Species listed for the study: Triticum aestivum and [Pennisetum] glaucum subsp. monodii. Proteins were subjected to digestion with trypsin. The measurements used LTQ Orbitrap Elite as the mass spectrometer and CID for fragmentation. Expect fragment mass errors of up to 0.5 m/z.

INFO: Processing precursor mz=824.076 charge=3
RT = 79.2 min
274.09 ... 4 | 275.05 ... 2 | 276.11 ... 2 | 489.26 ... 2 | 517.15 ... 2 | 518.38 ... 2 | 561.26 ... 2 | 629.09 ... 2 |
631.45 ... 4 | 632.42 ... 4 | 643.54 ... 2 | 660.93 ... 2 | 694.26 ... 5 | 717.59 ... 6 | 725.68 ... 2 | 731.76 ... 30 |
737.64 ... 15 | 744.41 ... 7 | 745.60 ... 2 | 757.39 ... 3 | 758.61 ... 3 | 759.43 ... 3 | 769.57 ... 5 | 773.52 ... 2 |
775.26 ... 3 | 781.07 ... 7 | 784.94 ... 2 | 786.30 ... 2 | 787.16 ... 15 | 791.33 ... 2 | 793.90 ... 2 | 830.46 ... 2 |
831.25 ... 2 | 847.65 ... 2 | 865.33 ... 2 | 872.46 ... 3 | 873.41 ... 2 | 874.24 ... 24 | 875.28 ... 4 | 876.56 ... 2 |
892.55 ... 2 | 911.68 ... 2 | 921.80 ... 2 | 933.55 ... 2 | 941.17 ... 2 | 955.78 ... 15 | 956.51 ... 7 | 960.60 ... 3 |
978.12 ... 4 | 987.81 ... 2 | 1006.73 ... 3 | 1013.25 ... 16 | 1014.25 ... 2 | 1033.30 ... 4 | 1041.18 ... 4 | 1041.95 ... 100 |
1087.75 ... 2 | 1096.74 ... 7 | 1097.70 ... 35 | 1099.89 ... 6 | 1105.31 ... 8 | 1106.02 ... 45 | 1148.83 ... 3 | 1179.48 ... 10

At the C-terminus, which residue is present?
Arginine, symbol R.

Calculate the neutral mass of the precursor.
2469.206 Da; that is (m/z − 1.00728) times 3.

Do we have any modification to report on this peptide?
No modification to report.

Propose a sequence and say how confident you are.
IFQGDYSSGETVDKAQLIEDVR
Chance of being right: 99%

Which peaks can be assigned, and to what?
mz,ion
274.09,y2
631.45,y5
744.41,y6
872.46,y7
758.61,y13++
787.16,y14++
874.24,y16++
955.78,y17++
1013.25,y18++
1106.02,y20++
737.64,y20+++
1179.48,y21++
1148.83,b21++
731.76,y20-H2O+++ or y20-NH3+++
1041.95,y19++ or b19++
745.60,y6 isotope
873.41,y7 isotope